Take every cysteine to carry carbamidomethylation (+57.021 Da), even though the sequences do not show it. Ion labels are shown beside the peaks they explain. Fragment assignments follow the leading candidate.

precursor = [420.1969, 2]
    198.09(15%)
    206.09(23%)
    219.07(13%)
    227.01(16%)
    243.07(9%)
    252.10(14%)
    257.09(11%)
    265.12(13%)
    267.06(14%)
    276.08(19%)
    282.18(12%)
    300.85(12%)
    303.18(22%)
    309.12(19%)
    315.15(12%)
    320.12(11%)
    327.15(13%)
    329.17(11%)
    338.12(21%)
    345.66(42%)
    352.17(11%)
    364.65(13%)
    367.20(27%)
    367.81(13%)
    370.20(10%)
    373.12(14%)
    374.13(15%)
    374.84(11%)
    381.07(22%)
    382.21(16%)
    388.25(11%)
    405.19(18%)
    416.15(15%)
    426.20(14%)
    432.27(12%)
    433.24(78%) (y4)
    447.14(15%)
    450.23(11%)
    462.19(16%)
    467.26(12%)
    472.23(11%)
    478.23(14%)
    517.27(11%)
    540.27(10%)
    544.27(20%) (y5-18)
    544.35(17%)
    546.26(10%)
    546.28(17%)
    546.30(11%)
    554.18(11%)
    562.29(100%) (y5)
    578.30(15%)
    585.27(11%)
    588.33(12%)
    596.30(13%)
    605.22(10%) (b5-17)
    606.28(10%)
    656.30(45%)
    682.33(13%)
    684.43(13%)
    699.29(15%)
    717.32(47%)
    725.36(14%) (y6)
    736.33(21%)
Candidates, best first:
  NYENTAK [95%]
Chemical formula: C35H54N10O14 | Precursor error: -3.4 ppm | Matched intensity: 19% | Taxon: Caulobacter vibrioides | Measured neutral mass: 838.379 Da

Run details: This sample is of Caulobacter vibrioides NA1000 origin. Sample conditions: strain: NA1000; medium: PYE. Proteolytic enzyme: trypsin. The experiment used timsTOF Pro as its mass spectrometer.